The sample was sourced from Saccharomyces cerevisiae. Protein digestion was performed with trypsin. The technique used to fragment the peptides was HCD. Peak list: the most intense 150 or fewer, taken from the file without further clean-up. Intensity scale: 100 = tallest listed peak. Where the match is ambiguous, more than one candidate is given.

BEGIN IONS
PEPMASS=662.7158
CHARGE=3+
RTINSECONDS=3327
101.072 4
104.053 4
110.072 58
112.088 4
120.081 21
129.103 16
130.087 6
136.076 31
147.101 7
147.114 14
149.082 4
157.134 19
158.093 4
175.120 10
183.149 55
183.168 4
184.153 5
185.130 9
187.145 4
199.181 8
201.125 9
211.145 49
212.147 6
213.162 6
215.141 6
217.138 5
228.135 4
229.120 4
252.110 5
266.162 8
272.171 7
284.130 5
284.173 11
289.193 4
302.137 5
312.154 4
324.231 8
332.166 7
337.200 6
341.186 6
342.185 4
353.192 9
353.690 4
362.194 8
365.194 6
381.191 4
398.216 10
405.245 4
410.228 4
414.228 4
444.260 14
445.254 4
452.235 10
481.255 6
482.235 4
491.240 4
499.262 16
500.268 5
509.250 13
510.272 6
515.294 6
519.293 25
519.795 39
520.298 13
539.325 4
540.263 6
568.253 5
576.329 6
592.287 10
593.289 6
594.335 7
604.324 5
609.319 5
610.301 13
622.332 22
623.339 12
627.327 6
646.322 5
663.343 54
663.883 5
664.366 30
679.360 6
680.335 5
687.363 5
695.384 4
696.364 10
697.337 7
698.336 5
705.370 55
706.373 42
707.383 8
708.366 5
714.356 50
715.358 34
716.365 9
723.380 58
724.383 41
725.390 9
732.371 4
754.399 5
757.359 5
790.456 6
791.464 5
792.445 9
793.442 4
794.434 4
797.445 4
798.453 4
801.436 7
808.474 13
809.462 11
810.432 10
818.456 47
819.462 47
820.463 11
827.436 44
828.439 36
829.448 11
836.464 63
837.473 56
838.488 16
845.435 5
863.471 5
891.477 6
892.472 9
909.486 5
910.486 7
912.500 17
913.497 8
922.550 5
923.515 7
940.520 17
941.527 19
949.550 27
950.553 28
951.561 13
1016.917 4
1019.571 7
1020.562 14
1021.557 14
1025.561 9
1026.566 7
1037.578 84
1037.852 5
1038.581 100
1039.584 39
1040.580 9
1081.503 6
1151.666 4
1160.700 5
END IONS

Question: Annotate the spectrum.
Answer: immonium Q (101.07), immonium H (110.07), y1-H2O (129.10), y1-NH3 (130.09), y1 (147.11), IP-CO internal (183.15), IP-CO internal isotope (184.15), IT-CO internal (187.15), IS internal (201.13), IP internal (211.15), IP internal isotope (212.15), IT internal (215.14), b3 (228.14), NH internal (252.11), y2-H2O (266.16), y2 (284.17), IIP internal (324.23), a4 (337.20), b8-H2O++ (353.19), b8-H2O++ isotope (353.69), b8++ (362.19), b4 (365.19), y3-NH3 (381.19), y3 (398.22), y7++ (414.23), y4-H2O (481.26), y4-NH3 (482.24), b6-H2O (491.24), y4 (499.26), y4 isotope (500.27), b6 (509.25), y9++ (519.29), a7 (594.34), b7-H2O (604.32), y5-H2O (609.32), y5-NH3 (610.30), b7 (622.33), b7 isotope (623.34), y5 (627.33), a8 (695.38), y6-NH3 (697.34), y6-NH3 isotope (698.34), b8-H2O (705.37), b8-H2O isotope (706.37), y6 (714.36), y6 isotope (715.36), y6 2nd isotope (716.37), b8 (723.38), b8 isotope (724.38), b8 2nd isotope (725.39), a9 (808.47), b9-H2O (818.46), b9-H2O isotope (819.46), b9-H2O 2nd isotope (820.46), y7 (827.44), y7 isotope (828.44), y7 2nd isotope (829.45), b9 (836.46), b9 isotope (837.47), y8 (940.52), y8 isotope (941.53), b10 (949.55), b10 isotope (950.55), b10 2nd isotope (951.56), y9-H2O (1019.57), y9-NH3 (1020.56), y9-NH3 isotope (1021.56), y9 (1037.58), y9 isotope (1038.58), y9 2nd isotope (1039.58), y9 3rd isotope (1040.58)

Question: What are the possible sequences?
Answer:
#1 IGGHSGITIIPLISQTNHK (confidence 0.99)